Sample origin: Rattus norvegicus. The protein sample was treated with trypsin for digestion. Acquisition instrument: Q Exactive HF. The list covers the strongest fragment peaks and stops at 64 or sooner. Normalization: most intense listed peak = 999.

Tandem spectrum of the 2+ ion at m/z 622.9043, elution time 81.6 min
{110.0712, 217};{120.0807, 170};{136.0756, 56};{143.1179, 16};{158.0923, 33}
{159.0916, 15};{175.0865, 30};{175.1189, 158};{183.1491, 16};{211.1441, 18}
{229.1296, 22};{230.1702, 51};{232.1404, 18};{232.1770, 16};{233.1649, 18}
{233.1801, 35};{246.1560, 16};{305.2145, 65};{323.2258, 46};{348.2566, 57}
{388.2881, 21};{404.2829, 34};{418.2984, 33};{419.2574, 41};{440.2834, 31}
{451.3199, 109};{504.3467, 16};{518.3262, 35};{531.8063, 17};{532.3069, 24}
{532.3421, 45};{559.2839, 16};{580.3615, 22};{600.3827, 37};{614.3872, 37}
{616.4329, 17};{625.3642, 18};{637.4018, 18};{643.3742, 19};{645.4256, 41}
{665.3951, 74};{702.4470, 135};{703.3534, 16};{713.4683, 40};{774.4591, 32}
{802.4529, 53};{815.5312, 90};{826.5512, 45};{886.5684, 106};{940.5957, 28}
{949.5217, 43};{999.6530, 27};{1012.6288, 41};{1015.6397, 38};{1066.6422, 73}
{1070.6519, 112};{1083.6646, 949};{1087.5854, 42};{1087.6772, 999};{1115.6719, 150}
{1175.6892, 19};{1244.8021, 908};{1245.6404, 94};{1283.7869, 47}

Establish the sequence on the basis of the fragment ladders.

The neutral mass of the precursor (m/z 622.9043, 2+) is 1243.794 Da.

y series (read from the C-terminus; start 19.018, water plus a proton):
y1 175.1189: +156.1011 = R
y2 246.1560: +71.0371 = A
y ion 600.3827: +354.2267 = an unread stretch
y ion 713.4683: +113.0856 = L/I
y ion 826.5512: +113.0829 = L/I
End of the y ladder to MH+: 418.25 = N with the terminal +304.21

b ions in order from the N-terminus, measured from a proton (1.007):
b1 419.2574: +418.2501 = N with the terminal +304.21
b2 532.3421: +113.0847 = L/I
b3 645.4256: +113.0835 = L/I
b4 702.4470: +57.0214 = G
b5 815.5312: +113.0842 = L/I
b6 886.5684: +71.0372 = A
b7 999.6530: +113.0846 = L/I
Last b ion to MH+ minus water: 227.14 = possibly A + R, or L/I + N, or Q + V (order not shown)

Result: [TMTpro]-NLLGLALAR, 1243.794 Da (calculated). Note that the steps do not separate L from I.

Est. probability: 99%
Ions assigned: 1244.80 is precursor, 175.12 is y1, 702.45 is b4, 886.57 is b6, 815.53 is b5, 305.21 is whole tag, 826.55 is y8, 532.34 is b2, 419.26 is b1, 645.43 is b3, 713.47 is y7, 600.38 is y6, 614.39 is precursor-NH3 2+, 158.09 is y1-NH3, 999.65 is b7, 229.13 is y2-NH3, 246.16 is y2, 504.35 is a2